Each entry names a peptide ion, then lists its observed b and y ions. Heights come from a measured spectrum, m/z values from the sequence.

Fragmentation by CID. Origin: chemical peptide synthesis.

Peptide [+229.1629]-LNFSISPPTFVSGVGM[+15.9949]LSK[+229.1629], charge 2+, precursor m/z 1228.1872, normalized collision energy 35
376.276:15 [y1];
457.297:15 [b2];
561.823:23 [y9(2+)];
576.392:15 [y3];
604.366:15 [b3];
691.398:38 [b4];
780.449:8 [y5];
782.934:38 [y13(2+)];
804.482:62 [b5];
891.514:100 [b6];
936.539:8 [y7];
1023.571:15 [y8];
1057.064:8 [y18(2+)];
1186.667:92 [b9];
1333.735:8 [b10];
1432.804:15 [b11];
1467.808:8 [y12];
1564.861:62 [y13];
1651.893:23 [y14];
1675.926:8 [b14];
1852.009:8 [y16]

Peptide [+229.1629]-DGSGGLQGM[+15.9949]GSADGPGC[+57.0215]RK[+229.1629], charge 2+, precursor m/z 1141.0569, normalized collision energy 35
345.197:3 [b1];
546.272:1 [b4];
716.378:2 [b6];
749.429:1 [y4];
844.436:2 [b7];
846.482:1 [y5];
901.458:1 [b8];
903.503:100 [y6];
968.962:34 [y18(2+)];
1018.530:2 [y7];
1105.515:1 [b10];
1192.547:1 [b11];
1233.621:2 [y10];
1263.584:1 [b12];
1378.611:61 [b13];
1380.656:3 [y11];
1437.678:2 [y12];
1936.917:5 [y18]

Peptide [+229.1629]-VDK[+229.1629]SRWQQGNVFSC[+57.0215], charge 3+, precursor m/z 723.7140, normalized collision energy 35
266.081:11 [y2];
329.239:2 [b1];
413.149:5 [y3];
444.266:11 [b2];
444.781:2 [b4(2+)];
522.832:4 [b5(2+)];
615.872:3 [b6(2+)];
626.260:10 [y5];
641.293:2 [y10(2+)];
679.901:8 [b7(2+)];
683.282:2 [y6];
684.809:1 [y11(2+)];
743.930:8 [b8(2+)];
772.441:4 [b9(2+)];
801.523:1 [b3];
811.340:2 [y7];
829.462:69 [b10(2+)];
863.438:15 [y12(2+)];
878.997:83 [b11(2+)];
920.952:4 [y13(2+)];
939.399:3 [y8];
952.531:100 [b12(2+)];
996.047:30 [b13(2+)]

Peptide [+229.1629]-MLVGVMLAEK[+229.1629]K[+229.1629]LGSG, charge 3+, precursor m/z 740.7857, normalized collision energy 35
333.177:7 [y4];
361.211:27 [b1];
474.295:34 [b2];
524.350:59 [y6(2+)];
573.363:35 [b3];
588.871:17 [y7(2+)];
624.390:39 [y8(2+)];
630.385:96 [b4];
680.932:32 [y9(2+)];
690.435:34 [y5];
729.453:31 [b5];
746.452:3 [y10(2+)];
765.961:23 [b10(2+)];
795.986:18 [y11(2+)];
824.497:100 [y12(2+)];
860.494:25 [b6];
874.031:70 [y13(2+)];
930.573:63 [y14(2+)];
944.590:6 [b11(2+)];
973.578:18 [b7];
1001.132:4 [b12(2+)];
1044.615:11 [b8];
1047.693:10 [y6];
1073.159:1 [b14(2+)];
1173.657:10 [b9];
1176.735:8 [y7];
1247.772:14 [y8];
1360.856:3 [y9];
1491.897:7 [y10];
1647.987:1 [y12]

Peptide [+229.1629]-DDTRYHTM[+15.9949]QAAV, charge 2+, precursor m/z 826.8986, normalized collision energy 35
345.197:15 [b1];
460.224:92 [b2];
633.293:15 [b8(2+)];
697.322:31 [b9(2+)];
717.373:8 [b4];
732.841:69 [b10(2+)];
768.359:100 [b11(2+)];
773.361:31 [y7];
880.436:8 [b5];
1017.495:8 [b6];
1193.573:54 [y10];
1308.600:8 [y11]

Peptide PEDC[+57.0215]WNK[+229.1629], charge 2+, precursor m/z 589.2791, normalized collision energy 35
227.103:20 [b2];
342.130:30 [b3];
376.276:83 [y1];
418.718:9 [y4(2+)];
476.231:11 [y5(2+)];
490.319:100 [y2];
502.160:30 [b4];
540.753:15 [y6(2+)];
676.398:67 [y3];
688.240:24 [b5];
802.282:17 [b6];
836.429:30 [y4];
951.456:54 [y5];
1080.498:4 [y6]

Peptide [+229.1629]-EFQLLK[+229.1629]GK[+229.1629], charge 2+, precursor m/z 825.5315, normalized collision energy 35
359.213:21 [b1];
376.276:8 [y1];
433.297:36 [y2];
452.323:4 [y4(2+)];
506.281:18 [b2];
508.865:6 [y5(2+)];
572.895:2 [y6(2+)];
609.387:24 [b6(2+)];
634.340:49 [b3];
637.897:9 [b7(2+)];
646.429:73 [y7(2+)];
747.424:100 [b4];
790.555:57 [y3];
860.508:28 [b5];
903.639:45 [y4];
1016.723:36 [y5];
1144.782:17 [y6];
1217.766:33 [b6];
1274.787:10 [b7];
1291.850:27 [y7]

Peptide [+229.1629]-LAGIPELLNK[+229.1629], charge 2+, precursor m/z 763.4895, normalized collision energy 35
343.254:13 [b1];
376.276:6 [y1];
414.291:9 [b2];
471.313:42 [b3];
471.795:5 [y6(2+)];
490.319:7 [y2];
556.847:4 [y8(2+)];
584.397:73 [b4];
603.403:7 [y3];
716.487:10 [y4];
810.492:6 [b6];
845.529:1 [y5];
923.576:4 [b7];
942.582:100 [y6];
1036.660:3 [b8];
1055.666:4 [y7];
1112.688:14 [y8];
1150.703:3 [b9];
1183.725:16 [y9]

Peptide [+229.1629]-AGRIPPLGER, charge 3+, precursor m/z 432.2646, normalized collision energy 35
175.119:20 [y1];
237.637:1 [y4(2+)];
257.669:100 [b3(2+)];
286.164:5 [y5(2+)];
301.207:5 [b1];
314.211:12 [b4(2+)];
334.690:36 [y6(2+)];
358.229:9 [b2];
361.183:5 [y3];
362.737:3 [b5(2+)];
411.263:9 [b6(2+)];
467.805:15 [b7(2+)];
469.283:2 [y8(2+)];
474.267:6 [y4];
496.316:20 [b8(2+)];
497.793:20 [y9(2+)];
514.330:3 [b3];
560.837:74 [b9(2+)];
571.320:47 [y5];
627.414:1 [b4];
668.373:41 [y6];
781.457:9 [y7]

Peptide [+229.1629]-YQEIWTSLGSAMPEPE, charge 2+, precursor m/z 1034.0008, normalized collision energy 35
471.209:46 [y4];
602.249:38 [y5];
650.335:3 [b3];
673.286:4 [y6];
760.318:5 [y7];
763.419:8 [b4];
817.340:14 [y8];
930.424:9 [y9];
949.498:11 [b5];
1017.456:11 [y10];
1050.546:7 [b6];
1118.503:8 [y11];
1137.578:6 [b7];
1250.662:16 [b8];
1304.583:9 [y12];
1307.683:5 [b9];
1394.715:7 [b10];
1417.667:1 [y13];
1465.752:36 [b11];
1596.793:100 [b12];
1822.888:18 [b14]

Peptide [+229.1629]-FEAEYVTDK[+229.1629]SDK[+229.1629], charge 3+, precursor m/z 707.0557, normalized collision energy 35
376.276:44 [y1];
377.239:15 [b1];
468.300:81 [y4(2+)];
491.303:4 [y2];
506.281:19 [b2];
525.813:6 [y5(2+)];
576.337:12 [y6(2+)];
577.318:13 [b3];
578.335:14 [y3];
625.871:7 [y7(2+)];
771.416:15 [b9(2+)];
807.443:27 [y10(2+)];
814.932:6 [b10(2+)];
869.424:12 [b5];
871.964:11 [y11(2+)];
872.446:100 [b11(2+)];
935.593:5 [y4];
968.493:10 [b6];
1050.620:2 [y5];
1069.540:3 [b7];
1151.667:4 [y6];
1184.567:35 [b8];
1250.736:1 [y7]